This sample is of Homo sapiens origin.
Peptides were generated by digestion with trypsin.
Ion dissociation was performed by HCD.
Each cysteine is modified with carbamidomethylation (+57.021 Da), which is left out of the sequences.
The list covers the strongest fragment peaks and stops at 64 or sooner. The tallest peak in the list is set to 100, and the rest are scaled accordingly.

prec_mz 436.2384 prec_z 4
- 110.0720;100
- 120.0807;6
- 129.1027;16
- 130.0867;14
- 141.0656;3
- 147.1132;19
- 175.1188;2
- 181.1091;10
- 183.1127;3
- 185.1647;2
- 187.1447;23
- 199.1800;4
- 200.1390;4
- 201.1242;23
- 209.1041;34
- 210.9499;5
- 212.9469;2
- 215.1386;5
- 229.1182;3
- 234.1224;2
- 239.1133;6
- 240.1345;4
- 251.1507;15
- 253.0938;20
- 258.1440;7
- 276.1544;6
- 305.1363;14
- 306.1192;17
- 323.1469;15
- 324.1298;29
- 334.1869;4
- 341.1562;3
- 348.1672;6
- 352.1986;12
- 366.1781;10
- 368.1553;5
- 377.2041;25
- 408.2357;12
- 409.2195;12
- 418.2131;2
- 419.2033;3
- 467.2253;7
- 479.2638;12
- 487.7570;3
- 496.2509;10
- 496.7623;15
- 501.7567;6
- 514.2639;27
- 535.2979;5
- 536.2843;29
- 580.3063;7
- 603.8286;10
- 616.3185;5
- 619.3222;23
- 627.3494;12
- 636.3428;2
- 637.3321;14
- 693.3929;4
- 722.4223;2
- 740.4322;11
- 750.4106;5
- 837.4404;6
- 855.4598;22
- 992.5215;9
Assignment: HAN(deam)IVTLHDIIHTEK
Probability correct: 99%
Competing matches: none in contention
Modified residues: deamidation on N3; Chemical formula: C77H124N22O24; Calculated mass: 1740.9159 Da; Explained intensity: 83%; Backbone bonds with an ion: 12 of 14; Precursor neutral mass: 1740.924 Da
Marked peaks:
- 110.0720;100 (H immonium)
- 120.0807;6 (unassigned)
- 129.1027;16 (y1-H2O+)
- 130.0867;14 (y1-NH3+)
- 141.0656;3 (unassigned)
- 147.1132;19 (y1+)
- 175.1188;2 (unassigned)
- 181.1091;10 (a2+)
- 183.1127;3 (internal VT-H2O)
- 185.1647;2 (unassigned)
- 187.1447;23 (internal TL-CO)
- 199.1800;4 (unassigned)
- 200.1390;4 (unassigned)
- 201.1242;23 (internal VT)
- 209.1041;34 (b2+)
- 210.9499;5 (unassigned)
- 212.9469;2 (unassigned)
- 215.1386;5 (internal TL)
- 229.1182;3 (internal N(deam)I)
- 234.1224;2 (unassigned)
- 239.1133;6 (internal HT)
- 240.1345;4 (unassigned)
- 251.1507;15 (internal LH)
- 253.0938;20 (internal HD)
- 258.1440;7 (y2-H2O+)
- 276.1544;6 (y2+)
- 305.1363;14 (unassigned)
- 306.1192;17 (b3-H2O+)
- 323.1469;15 (unassigned)
- 324.1298;29 (b3+)
- 334.1869;4 (internal TLH-H2O)
- 341.1562;3 (unassigned)
- 348.1672;6 (unassigned)
- 352.1986;12 (internal TLH)
- 366.1781;10 (internal LHD)
- 368.1553;5 (internal HTE)
- 377.2041;25 (y3+)
- 408.2357;12 (unassigned)
- 409.2195;12 (unassigned)
- 418.2131;2 (unassigned)
- 419.2033;3 (b4-H2O+)
- 467.2253;7 (internal TLHD)
- 479.2638;12 (internal LHDI)
- 487.7570;3 (y8-H2O++)
- 496.2509;10 (y4-H2O+)
- 496.7623;15 (y8++)
- 501.7567;6 (b9++)
- 514.2639;27 (y4+)
- 535.2979;5 (unassigned)
- 536.2843;29 (b5+)
- 580.3063;7 (unassigned)
- 603.8286;10 (y10++)
- 616.3185;5 (unassigned)
- 619.3222;23 (b6-H2O+)
- 627.3494;12 (y5+)
- 636.3428;2 (unassigned)
- 637.3321;14 (b6+)
- 693.3929;4 (unassigned)
- 722.4223;2 (y6-H2O+)
- 740.4322;11 (y6+)
- 750.4106;5 (b7+)
- 837.4404;6 (unassigned)
- 855.4598;22 (y7+)
- 992.5215;9 (y8+)